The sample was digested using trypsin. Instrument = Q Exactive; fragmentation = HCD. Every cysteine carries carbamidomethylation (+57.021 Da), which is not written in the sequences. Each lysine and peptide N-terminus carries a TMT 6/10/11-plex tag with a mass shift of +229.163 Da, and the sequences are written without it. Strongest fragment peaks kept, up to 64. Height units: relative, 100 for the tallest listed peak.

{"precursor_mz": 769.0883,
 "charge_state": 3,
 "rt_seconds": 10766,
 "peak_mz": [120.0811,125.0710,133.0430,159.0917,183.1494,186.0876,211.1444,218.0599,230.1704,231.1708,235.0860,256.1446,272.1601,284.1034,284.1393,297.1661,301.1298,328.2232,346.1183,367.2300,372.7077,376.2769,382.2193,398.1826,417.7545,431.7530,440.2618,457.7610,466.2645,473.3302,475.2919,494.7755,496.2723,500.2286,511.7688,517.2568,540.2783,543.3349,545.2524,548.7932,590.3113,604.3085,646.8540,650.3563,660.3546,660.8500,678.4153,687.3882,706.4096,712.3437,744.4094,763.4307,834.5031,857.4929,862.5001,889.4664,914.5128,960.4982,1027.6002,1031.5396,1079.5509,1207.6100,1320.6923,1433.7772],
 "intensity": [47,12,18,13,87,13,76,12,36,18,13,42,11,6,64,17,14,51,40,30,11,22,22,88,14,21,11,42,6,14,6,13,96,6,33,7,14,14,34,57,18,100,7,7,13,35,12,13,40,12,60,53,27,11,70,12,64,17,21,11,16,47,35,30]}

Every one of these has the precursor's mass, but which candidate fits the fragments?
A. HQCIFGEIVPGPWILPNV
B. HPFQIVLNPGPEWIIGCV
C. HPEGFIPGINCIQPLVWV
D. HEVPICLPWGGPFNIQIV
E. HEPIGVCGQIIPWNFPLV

Selected: E, HEPIGVCGQIIPWNFPLV. Matched fragment ions of the b and y series: 1 for A, 1 for B, 3 for C, 3 for D and 19 for E.

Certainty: strong
Fragment annotation:
- b9^2, 604.3085
- b2, 496.2723
- int. PWN, 398.1826
- int. PI-CO, 183.1494
- int. PI, 211.1444
- b6, 862.5001
- int. PW, 284.1393
- b5, 763.4307
- y3, 328.2232
- b9, 1207.6100
- immonium F, 120.0811
- int. PW-CO, 256.1446
- int. CGQ, 346.1183
- b4, 706.4096
- whole tag, 230.1704
- b10^2, 660.8500
- b10, 1320.6923
- int. PWNF, 545.2524
- b7^2, 511.7688
- b11, 1433.7772
- b1, 367.2300
- a6, 834.5031
- b5^2, 382.2193
- b6^2, 431.7530
- y2, 231.1708
- immonium C(cam), 133.0430
- b3^2, 297.1661
- b8, 1079.5509
- int. WN, 301.1298
- b8^2, 540.2783
- immonium W, 159.0917
- int. GQ, 186.0876
- a4, 678.4153
- int. CG, 218.0599
- y4, 475.2919